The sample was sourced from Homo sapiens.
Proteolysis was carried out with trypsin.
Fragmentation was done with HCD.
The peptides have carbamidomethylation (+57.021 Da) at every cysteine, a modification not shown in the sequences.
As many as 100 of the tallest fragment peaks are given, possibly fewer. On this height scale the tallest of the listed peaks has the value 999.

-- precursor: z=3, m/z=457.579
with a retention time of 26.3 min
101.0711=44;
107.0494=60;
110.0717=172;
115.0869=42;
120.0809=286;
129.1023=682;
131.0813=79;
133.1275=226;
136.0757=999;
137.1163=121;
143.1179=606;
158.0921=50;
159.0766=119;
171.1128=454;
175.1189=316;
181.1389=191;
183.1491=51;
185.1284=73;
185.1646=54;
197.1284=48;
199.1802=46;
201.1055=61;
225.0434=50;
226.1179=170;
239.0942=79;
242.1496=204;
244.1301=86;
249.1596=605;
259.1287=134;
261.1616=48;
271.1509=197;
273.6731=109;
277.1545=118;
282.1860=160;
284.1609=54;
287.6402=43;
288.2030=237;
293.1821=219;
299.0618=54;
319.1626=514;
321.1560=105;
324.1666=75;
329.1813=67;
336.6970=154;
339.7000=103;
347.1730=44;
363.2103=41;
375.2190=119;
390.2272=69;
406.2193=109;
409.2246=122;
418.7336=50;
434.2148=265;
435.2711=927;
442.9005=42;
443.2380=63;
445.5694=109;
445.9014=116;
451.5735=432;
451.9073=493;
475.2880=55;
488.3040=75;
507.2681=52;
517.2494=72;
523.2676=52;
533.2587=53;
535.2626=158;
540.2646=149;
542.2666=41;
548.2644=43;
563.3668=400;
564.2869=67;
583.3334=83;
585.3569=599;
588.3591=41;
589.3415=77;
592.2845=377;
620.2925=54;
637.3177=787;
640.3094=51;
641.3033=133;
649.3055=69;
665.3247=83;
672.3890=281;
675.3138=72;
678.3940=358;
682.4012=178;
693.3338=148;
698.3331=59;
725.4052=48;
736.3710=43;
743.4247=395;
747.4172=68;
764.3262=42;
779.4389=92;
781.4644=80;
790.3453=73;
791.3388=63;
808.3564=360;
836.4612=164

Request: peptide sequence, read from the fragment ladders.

At charge 3+, a precursor m/z of 457.579 gives a neutral mass of 1369.715 Da.

y series from the C-terminal end, starting value H2O + H+ (19.018):
y1 175.1189: +156.1011 = R
y2 288.2030: +113.0841 = L/I
y3 435.2711: +147.0681 = F
y4 563.3668: +128.0957 = K
y5 678.3940: +115.0272 = D
y6 779.4389: +101.0449 = T
y7 836.4612: +57.0223 = G
Interval from the last y ion to the full peptide (MH+): 534.26 = an unread stretch

In the b series, reading runs from the N-terminus and begins at a proton (1.007):
b2 271.1509: +270.1436 = maybe N + R; order not shown
b3 434.2148: +163.0639 = Y
b4 535.2626: +101.0478 = T
b5 592.2845: +57.0219 = G
b6 693.3338: +101.0493 = T
b7 808.3564: +115.0226 = D

Result: [gap 270.1436]YTGTDKFLR, incomplete where a mass is shown. L is written for L/I.

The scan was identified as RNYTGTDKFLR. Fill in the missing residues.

RN weighs 270.144, for the gap of 270.1436.
Peptide mass: 1369.710 Da (calculated).

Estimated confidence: high, 99%
Fragment annotation: {"120.0809": "F immonium", "131.0813": "internal TG-CO", "136.0757": "Y immonium", "158.0921": "y1-NH3", "159.0766": "internal TG", "175.1189": "y1", "244.1301": "internal DK", "259.1287": "b4-H2O++", "261.1616": "internal FL", "271.1509": "b2", "273.6731": "y4-NH3++", "282.1860": "y4++", "287.6402": "b5-H2O++", "288.2030": "y2", "339.7000": "y5++", "347.1730": "b6++", "390.2272": "y6++", "406.2193": "a3", "418.7336": "y7++", "434.2148": "b3", "435.2711": "y3", "451.5735": "parent-H2O+++", "451.9073": "parent-H2O+++ isotope", "507.2681": "a4", "517.2494": "b4-H2O", "533.2587": "b9-H2O++", "535.2626": "b4", "542.2666": "b9++", "563.3668": "y4", "564.2869": "a5", "592.2845": "b5", "678.3940": "y5", "693.3338": "b6", "779.4389": "y6", "790.3453": "b7-H2O", "791.3388": "b7-NH3", "808.3564": "b7", "836.4612": "y7"}